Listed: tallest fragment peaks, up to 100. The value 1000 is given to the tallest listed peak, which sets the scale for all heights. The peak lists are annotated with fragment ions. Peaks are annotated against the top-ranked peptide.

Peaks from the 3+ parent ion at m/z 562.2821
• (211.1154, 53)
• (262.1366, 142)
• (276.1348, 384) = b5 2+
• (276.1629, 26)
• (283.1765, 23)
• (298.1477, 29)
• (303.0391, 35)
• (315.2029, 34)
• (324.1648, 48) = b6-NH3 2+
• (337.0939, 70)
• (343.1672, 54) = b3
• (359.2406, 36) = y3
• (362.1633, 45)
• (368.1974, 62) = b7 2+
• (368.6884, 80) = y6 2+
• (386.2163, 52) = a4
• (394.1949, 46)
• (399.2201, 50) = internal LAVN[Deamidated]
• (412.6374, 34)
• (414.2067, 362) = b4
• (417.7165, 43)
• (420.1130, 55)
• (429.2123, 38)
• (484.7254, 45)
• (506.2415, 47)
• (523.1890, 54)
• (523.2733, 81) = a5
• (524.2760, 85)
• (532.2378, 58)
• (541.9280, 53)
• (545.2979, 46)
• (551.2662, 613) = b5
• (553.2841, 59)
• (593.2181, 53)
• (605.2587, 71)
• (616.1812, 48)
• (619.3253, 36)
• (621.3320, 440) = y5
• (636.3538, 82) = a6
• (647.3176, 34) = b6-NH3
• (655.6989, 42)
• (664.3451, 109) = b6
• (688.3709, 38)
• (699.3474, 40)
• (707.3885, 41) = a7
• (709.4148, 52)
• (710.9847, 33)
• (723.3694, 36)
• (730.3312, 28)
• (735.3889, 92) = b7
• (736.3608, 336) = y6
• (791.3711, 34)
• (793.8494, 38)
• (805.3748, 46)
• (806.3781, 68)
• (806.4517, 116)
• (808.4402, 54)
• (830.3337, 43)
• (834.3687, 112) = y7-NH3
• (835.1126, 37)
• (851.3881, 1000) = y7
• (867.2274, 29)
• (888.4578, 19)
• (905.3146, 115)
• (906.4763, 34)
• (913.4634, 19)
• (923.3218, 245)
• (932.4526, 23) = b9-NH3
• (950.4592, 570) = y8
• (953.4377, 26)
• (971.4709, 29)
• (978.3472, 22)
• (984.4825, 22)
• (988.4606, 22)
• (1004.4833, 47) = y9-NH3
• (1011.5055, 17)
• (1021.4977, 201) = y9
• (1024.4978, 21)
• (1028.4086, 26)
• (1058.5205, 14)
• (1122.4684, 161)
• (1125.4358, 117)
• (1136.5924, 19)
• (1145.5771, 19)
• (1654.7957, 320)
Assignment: RGEAHLAVN[Deamidated]DFDLAR
How sure: confident
Other candidates: none
PTMs: deamidation on N9 | Molecular formula: C72H113N23O24 | Mass error: -5.0 ppm | Matched intensity: 60% | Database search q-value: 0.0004 | From protein: Peptidyl-prolyl cis-trans isomerase FKBP4 (Fkbp4, P30416) | Species: Mus musculus | Observed mass: 1683.824 Da

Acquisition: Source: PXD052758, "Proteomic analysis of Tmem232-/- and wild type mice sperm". Sample species: Mus musculus. Sample details: material: sperm from caudal epididymis; time: 8 weeks old; multiplexed genotypes: Tmem232 knockout and wild type. Peptides were produced with trypsin as the protease. These spectra were measured on timsTOF Pro. Processing: isotope clusters collapsed and converted to charge 1; other peaks left as measured.